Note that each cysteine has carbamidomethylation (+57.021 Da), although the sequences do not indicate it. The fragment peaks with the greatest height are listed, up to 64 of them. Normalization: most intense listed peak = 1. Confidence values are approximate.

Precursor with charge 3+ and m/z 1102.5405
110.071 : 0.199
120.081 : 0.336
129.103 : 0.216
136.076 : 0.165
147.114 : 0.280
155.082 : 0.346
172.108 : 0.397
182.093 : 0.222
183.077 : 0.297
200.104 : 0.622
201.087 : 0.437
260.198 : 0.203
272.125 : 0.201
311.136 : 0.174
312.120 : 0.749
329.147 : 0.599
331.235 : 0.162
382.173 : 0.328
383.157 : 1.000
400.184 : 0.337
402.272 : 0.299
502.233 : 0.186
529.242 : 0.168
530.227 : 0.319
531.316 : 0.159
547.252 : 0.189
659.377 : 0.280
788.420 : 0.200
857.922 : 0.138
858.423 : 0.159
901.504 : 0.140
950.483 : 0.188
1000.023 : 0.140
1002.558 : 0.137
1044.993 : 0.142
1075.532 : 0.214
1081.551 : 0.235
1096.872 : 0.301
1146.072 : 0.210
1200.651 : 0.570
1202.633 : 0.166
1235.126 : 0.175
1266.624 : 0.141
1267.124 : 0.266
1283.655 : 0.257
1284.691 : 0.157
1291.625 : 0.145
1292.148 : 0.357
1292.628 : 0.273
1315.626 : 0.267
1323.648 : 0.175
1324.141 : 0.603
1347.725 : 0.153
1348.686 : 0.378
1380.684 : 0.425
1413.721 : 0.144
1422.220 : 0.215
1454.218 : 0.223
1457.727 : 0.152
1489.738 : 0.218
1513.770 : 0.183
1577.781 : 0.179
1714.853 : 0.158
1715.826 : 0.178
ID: QAEAFLNNQEYVLAHTEM[+15.9949]PTTLEGAEAAIK (prob. 99%)
Intensity explained: 68%
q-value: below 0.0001
Protein match: Spectrin beta chain, non-erythrocytic 1 (SPTBN1, Q01082)
Location: 1180-1209
Organism: Homo sapiens
Observed mass: 3304.600 Da
Order taken from the database: Q1-A2, N8-A14, T16-M18, P19-T20, G24-A25
Assignments:
| m/z | ion |
|---|---|
| 110.07 | immonium H |
| 120.08 | immonium F |
| 129.10 | y1-H2O |
| 136.08 | immonium Y |
| 147.11 | y1 |
| 172.11 | a2 |
| 182.09 | b2-H2O |
| 183.08 | b2-NH3 |
| 200.10 | b2 |
| 201.09 | int. AE |
| 260.20 | y2 |
| 272.13 | int. AEA |
| 311.14 | b3-H2O |
| 312.12 | b3-NH3 |
| 329.15 | b3 |
| 331.24 | y3 |
| 382.17 | b4-H2O |
| 383.16 | b4-NH3 |
| 400.18 | b4 |
| 402.27 | y4 |
| 529.24 | b5-H2O |
| 530.23 | b5-NH3 |
| 531.32 | y5 |
| 547.25 | b5 |
| 659.38 | y7 |
| 788.42 | y8 |
| 857.92 | y16(2+) |
| 858.42 | y16(2+) M+1 |
| 901.50 | y9 |
| 1002.56 | y10 |
| 1096.87 | parent-NH3(3+) |
| 1200.65 | y12 |
| 1266.62 | y23(2+) |
| 1267.12 | y23(2+) M+1 |
| 1315.63 | b23-NH3(2+) |
| 1323.65 | y24(2+) |
| 1324.14 | b23(2+) |
| 1577.78 | y15 |
| 1714.85 | y16 |

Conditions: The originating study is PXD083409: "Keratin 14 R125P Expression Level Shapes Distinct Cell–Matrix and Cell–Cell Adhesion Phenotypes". In terms of species, the sample is from Homo sapiens. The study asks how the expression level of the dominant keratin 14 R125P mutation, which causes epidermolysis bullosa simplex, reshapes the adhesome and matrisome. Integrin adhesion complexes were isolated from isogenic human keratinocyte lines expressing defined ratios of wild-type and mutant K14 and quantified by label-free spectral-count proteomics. Conditions of this sample: material: integrin adhesion complexes from keratinocytes; time: 72 h culture; extract: DTBP-crosslinked integrin adhesion complex isolation, in-gel trypsin digestion. Digestion: trypsin. Spectra were acquired on Q Exactive HF.